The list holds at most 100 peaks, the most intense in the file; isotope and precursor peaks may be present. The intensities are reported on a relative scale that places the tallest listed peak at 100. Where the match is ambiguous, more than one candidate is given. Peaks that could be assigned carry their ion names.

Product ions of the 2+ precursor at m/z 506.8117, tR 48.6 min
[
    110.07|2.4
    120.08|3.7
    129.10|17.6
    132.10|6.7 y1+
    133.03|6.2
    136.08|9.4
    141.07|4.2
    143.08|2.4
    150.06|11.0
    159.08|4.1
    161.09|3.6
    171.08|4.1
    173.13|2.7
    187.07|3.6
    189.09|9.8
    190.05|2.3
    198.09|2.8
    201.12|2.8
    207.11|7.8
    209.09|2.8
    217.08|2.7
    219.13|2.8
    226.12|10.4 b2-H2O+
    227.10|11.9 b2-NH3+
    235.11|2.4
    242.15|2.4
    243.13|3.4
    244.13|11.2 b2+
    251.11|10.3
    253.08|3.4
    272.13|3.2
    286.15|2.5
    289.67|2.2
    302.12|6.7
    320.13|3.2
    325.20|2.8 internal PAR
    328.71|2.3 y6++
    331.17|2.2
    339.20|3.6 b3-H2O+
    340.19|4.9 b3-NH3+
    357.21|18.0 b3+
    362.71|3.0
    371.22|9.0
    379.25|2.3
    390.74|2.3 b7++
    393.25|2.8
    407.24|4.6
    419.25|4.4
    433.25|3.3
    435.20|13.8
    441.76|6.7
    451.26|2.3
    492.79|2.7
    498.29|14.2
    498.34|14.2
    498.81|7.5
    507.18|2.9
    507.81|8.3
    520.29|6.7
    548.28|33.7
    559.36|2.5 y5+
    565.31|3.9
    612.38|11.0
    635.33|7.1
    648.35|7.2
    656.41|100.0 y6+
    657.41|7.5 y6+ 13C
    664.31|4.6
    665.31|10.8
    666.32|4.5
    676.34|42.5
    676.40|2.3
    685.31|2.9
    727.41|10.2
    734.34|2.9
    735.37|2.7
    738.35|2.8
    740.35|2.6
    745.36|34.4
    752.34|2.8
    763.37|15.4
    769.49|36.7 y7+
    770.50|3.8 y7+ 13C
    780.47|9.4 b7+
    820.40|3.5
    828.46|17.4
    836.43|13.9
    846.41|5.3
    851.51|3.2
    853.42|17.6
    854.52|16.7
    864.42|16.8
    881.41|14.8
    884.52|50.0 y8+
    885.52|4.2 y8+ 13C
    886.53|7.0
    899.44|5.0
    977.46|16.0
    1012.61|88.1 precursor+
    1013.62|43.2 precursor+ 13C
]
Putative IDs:
  KDIPARVTL, 0.99
Modifications: none
Molecular formula: C45H81N13O13
Calculated mass: 1011.6077 Da
Share of listed intensity explained: 41%
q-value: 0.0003
From protein: Eukaryotic translation initiation factor 3 subunit B (EIF3B, P55884)
Residues: 487-495
Another precursor seems to contribute: GETDNPRLL [z=2] - 187.07 -> b2+; 498.34 -> y4+; 612.38 -> y5+; 727.41 -> y6+; 828.46 -> y7+

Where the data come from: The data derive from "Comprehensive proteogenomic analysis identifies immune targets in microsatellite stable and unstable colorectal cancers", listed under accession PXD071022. Species sampled: Homo sapiens. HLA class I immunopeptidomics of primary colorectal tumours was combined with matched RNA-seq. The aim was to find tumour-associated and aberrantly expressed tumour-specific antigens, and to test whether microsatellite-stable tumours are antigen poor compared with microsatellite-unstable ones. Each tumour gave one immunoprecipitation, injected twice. Experimental condition: material: primary tumor tissue (large intestine); clinical group: colorectal adenocarcinoma; extract: HLA class I peptides (W6/32 immunoprecipitation). No digest: the peptides were measured without adding a protease. Spectrometer: Orbitrap Ascend.